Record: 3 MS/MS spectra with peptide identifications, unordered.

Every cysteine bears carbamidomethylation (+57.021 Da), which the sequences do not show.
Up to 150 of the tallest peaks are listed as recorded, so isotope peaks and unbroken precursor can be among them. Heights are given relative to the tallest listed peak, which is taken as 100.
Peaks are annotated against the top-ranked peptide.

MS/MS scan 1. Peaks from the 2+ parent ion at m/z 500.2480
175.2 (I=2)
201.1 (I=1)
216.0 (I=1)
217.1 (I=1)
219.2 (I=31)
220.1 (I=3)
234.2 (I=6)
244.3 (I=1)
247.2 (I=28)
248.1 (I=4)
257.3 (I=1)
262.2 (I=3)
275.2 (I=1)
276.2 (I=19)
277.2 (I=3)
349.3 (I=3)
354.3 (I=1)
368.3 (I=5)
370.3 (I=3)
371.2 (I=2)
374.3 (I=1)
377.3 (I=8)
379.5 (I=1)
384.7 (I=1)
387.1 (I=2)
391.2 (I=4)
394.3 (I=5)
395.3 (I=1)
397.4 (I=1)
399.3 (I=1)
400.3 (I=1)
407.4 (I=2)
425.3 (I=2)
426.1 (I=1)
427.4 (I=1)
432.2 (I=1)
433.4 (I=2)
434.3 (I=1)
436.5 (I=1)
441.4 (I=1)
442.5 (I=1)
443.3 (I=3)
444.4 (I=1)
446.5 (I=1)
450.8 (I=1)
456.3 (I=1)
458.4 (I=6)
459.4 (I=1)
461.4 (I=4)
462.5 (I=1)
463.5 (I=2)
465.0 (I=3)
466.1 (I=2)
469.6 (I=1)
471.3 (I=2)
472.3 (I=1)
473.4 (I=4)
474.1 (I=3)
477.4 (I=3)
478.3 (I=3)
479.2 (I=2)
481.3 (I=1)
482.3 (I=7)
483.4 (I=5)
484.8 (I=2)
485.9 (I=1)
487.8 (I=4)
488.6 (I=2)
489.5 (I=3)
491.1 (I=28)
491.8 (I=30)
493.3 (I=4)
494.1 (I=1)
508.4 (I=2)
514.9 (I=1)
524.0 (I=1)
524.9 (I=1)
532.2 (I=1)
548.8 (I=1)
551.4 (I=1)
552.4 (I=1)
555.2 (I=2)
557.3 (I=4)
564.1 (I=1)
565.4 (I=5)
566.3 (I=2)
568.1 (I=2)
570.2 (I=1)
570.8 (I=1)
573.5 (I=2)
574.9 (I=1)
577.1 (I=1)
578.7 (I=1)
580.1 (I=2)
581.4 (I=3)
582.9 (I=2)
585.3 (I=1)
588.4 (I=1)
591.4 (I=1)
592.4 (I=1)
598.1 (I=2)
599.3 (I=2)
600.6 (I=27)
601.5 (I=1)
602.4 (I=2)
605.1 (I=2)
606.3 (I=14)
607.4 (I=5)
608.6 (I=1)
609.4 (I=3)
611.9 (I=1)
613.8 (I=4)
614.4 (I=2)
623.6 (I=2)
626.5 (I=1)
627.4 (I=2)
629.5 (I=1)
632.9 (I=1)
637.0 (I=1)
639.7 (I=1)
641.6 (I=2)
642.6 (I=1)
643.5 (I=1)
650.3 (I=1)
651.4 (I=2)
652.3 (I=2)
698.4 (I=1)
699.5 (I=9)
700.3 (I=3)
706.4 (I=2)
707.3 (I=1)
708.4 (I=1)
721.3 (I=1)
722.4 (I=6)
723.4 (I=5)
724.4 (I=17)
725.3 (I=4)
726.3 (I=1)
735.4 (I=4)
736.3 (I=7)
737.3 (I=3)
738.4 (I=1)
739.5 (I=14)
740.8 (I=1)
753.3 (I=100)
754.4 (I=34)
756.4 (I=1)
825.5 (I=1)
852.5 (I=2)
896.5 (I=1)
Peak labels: 219.2 [a2+]; 247.2 [b2+]; 276.2 [y2+]; 391.2 [y3+]; 394.3 [b3+]; 395.3 [b3+ M+1]; 491.1 [prec-H2O++]; 606.3 [y5+]; 607.4 [y5+ M+1]; 609.4 [b5+]; 724.4 [b6+]; 725.3 [b6+ M+1]; 735.4 [y6-H2O+]; 736.3 [y6-NH3+]; 737.3 [y6-NH3+ M+1]; 753.3 [y6+]; 754.4 [y6+ M+1]
Candidate sequences:
* FVFNTDTR: firm

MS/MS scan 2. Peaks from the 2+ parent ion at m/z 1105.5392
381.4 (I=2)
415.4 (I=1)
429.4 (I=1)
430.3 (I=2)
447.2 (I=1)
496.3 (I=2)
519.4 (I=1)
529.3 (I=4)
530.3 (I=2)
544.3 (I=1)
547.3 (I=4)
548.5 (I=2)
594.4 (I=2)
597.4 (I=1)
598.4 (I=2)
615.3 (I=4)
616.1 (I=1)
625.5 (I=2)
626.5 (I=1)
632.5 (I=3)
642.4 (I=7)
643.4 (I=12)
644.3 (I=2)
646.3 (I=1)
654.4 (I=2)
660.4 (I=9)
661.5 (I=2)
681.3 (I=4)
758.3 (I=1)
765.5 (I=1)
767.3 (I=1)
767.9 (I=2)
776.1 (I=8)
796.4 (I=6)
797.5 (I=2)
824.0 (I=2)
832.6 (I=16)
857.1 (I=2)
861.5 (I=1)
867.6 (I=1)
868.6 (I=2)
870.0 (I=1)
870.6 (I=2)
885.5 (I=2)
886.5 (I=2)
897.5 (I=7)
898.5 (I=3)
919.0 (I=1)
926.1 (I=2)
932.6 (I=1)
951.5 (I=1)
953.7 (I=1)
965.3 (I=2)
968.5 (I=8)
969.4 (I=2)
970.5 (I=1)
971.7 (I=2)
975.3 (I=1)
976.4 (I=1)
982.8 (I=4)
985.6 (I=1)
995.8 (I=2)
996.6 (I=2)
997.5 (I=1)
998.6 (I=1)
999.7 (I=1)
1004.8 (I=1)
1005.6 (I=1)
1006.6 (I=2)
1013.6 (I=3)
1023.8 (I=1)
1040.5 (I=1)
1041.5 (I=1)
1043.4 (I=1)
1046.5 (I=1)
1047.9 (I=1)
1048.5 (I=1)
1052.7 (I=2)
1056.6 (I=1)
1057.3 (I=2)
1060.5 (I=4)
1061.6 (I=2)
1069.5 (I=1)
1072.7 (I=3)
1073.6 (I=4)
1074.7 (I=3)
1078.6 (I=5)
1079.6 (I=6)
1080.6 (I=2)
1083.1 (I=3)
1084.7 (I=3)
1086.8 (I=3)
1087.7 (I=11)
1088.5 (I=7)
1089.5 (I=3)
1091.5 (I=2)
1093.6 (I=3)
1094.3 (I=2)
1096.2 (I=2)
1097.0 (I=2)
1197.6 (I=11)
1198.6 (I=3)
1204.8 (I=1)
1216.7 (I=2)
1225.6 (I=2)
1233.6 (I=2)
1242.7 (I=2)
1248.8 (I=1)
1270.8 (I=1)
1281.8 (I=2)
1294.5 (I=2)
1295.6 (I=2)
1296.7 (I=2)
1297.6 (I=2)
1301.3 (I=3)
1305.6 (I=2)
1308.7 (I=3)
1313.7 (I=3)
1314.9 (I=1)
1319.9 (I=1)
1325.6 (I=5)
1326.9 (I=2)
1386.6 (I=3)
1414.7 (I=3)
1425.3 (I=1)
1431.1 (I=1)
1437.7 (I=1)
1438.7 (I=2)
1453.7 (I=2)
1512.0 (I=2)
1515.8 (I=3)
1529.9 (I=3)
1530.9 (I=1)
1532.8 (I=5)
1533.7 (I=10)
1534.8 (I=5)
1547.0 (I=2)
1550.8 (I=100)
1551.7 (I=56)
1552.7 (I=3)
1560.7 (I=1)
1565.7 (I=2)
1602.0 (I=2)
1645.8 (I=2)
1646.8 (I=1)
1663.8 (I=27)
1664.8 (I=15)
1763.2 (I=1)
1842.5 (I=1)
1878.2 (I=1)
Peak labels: 529.3 [b5-H2O+]; 547.3 [b5+]; 548.5 [b5+ M+1]; 594.4 [y5+]; 632.5 [a6+]; 642.4 [b6-H2O+]; 643.4 [b6-NH3+]; 644.3 [b6-NH3+ M+1]; 660.4 [b6+]; 661.5 [b6+ M+1]; 681.3 [y6+]; 776.1 [y14++]; 796.4 [y7+]; 797.5 [y7+ M+1]; 832.6 [y15++]; 897.5 [y8+]; 898.5 [y8+ M+1]; 968.5 [y9+]; 969.4 [y9+ M+1]; 1013.6 [b9+]; 1078.6 [y10-H2O+]; 1079.6 [y10-NH3+]; 1080.6 [y10-NH3+ M+1]; 1197.6 [y11+]; 1198.6 [y11+ M+1]; 1308.7 [y12-NH3+]; 1313.7 [b12+]; 1325.6 [y12+]; 1414.7 [b13+]; 1529.9 [b14+]; 1530.9 [b14+ M+1]; 1532.8 [y14-H2O+]; 1533.7 [y14-NH3+]; 1534.8 [y14-NH3+ M+1]; 1550.8 [y14+]; 1551.7 [y14+ M+1]; 1663.8 [y15+]; 1664.8 [y15+ M+1]
Candidate sequences:
* VFNSVLPQQTQATDSFNGEK: firm

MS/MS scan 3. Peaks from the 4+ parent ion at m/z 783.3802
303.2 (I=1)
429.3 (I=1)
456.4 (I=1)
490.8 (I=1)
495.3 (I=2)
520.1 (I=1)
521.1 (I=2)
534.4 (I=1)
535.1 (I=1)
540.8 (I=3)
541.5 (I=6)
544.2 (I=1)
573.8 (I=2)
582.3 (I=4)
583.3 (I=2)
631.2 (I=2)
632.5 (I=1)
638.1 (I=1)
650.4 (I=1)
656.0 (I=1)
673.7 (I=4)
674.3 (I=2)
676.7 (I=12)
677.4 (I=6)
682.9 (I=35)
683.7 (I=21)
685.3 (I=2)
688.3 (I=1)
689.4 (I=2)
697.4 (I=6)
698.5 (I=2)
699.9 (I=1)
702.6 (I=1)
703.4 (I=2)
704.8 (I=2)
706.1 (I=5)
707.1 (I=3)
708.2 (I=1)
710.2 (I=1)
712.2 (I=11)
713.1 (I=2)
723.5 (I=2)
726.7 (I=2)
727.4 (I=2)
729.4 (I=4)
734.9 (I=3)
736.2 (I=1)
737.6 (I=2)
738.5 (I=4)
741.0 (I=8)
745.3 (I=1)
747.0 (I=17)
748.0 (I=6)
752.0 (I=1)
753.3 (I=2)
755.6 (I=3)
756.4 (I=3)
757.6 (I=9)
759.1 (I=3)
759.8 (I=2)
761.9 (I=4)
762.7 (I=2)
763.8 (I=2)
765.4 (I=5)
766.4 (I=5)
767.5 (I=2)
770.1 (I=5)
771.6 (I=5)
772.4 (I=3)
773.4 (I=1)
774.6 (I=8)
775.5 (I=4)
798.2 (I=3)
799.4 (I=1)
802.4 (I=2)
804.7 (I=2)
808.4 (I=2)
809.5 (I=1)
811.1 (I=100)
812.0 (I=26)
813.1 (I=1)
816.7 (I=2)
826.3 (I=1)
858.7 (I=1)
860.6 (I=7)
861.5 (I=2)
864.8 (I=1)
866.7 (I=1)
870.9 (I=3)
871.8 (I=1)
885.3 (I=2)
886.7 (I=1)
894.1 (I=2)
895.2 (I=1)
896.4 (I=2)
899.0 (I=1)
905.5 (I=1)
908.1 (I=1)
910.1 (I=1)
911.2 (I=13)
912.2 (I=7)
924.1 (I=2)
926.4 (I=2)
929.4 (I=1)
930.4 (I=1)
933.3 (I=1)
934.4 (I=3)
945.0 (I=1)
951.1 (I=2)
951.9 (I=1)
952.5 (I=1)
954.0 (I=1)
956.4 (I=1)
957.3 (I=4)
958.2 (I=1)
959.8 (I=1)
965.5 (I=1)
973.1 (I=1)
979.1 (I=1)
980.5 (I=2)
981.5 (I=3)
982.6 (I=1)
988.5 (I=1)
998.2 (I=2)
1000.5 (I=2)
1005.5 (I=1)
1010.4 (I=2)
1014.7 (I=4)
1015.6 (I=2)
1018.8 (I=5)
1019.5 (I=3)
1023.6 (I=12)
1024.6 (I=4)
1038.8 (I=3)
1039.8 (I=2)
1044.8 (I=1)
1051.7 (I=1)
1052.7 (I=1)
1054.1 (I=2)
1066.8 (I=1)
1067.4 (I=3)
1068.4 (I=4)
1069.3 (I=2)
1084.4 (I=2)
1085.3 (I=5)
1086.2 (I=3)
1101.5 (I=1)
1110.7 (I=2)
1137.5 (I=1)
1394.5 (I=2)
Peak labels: 676.7 [y13++ or y20-H2O+++]; 682.9 [y20+++]; 712.2 [y21+++]; 741.0 [y22+++]; 798.2 [b6+]; 799.4 [b6+ M+1]; 811.1 [y16++]; 860.6 [y17++]; 911.2 [y18++ or b7+]; 1023.6 [y20++]
Candidate sequences:
* MMEEYNISSPQTVPATGPHGMVNKGDVLK: good

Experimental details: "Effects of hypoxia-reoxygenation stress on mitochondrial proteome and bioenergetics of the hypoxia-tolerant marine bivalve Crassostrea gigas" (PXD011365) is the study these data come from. Sample origin: Magallana gigas. The proteins underwent trypsin digestion. MS2 resolution: low (0.5 m/z tolerance).